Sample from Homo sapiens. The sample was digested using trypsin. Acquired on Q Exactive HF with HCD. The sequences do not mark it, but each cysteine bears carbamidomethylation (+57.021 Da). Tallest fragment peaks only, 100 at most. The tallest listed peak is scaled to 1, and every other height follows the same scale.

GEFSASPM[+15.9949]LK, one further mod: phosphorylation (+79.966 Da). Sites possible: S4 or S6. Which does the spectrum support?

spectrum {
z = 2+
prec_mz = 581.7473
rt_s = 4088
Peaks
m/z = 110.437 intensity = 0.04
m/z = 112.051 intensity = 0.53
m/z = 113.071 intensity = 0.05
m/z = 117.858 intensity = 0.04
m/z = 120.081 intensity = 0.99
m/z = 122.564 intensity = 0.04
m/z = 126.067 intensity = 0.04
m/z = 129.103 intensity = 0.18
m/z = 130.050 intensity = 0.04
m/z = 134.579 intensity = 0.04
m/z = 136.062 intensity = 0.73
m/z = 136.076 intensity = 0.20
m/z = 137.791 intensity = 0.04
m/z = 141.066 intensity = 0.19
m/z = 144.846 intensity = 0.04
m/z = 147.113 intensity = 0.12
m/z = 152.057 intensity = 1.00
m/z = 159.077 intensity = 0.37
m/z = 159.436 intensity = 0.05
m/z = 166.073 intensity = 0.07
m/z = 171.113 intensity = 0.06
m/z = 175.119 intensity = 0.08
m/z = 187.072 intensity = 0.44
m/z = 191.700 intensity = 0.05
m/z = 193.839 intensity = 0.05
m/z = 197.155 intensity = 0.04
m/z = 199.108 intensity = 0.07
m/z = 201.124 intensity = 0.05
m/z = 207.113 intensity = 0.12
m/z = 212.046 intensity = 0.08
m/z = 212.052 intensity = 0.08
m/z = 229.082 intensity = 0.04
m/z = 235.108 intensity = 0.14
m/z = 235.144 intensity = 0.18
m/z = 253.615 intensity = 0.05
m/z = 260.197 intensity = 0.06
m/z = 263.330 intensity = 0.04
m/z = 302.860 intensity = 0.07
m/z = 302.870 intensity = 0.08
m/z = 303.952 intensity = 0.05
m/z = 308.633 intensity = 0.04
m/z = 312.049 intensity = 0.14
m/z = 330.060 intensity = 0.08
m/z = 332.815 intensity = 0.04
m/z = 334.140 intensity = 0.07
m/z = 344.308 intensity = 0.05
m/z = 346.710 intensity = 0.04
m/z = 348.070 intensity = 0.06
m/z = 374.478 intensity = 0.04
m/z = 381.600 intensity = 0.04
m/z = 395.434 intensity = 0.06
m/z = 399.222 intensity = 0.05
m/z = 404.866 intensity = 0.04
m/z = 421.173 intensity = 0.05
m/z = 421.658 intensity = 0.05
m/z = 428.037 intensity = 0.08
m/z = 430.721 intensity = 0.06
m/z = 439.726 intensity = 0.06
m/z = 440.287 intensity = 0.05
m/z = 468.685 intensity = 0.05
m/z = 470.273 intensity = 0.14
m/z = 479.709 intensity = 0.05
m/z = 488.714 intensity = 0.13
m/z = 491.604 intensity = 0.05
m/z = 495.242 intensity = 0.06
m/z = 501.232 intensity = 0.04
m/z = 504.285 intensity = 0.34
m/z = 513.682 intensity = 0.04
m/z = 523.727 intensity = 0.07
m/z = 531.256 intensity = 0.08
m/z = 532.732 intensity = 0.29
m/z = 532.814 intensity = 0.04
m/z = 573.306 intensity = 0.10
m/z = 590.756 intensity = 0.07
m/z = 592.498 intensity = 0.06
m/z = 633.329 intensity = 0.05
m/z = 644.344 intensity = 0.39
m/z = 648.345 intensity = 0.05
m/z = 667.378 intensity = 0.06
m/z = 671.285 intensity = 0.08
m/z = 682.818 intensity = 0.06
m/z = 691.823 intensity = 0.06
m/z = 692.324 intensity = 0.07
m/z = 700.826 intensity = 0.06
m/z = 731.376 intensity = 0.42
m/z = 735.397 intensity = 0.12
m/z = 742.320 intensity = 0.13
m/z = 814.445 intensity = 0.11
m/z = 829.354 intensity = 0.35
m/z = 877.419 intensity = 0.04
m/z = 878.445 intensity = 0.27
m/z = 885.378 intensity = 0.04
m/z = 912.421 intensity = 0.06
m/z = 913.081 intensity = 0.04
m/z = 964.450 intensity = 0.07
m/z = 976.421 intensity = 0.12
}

Ion(s) b4 at 421.173, y5 at 671.285 and y6 at 742.320: match for S6, no match for S4. The location is S6: GEFSAS[+79.9663]PM[+15.9949]LK.

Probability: 99%
Peak identities: 147.11 = y1; 260.20 = y2; 504.29 = y4; 671.29 = y5; 742.32 = y6; 829.35 = y7; 976.42 = y8; 488.71 = y8^2; 187.07 = b2; 334.14 = b3; 421.17 = b4; 129.10 = y1-H2O; 440.29 = y4-CH4SO; 573.31 = y5-H3PO4; 644.34 = y6-H3PO4; 731.38 = y7-H3PO4; 878.45 = y8-H3PO4; 912.42 = y8-CH4SO; 439.73 = y8-H3PO4^2; 479.71 = y8-H2O^2; 159.08 = a2; 120.08 = Imm-F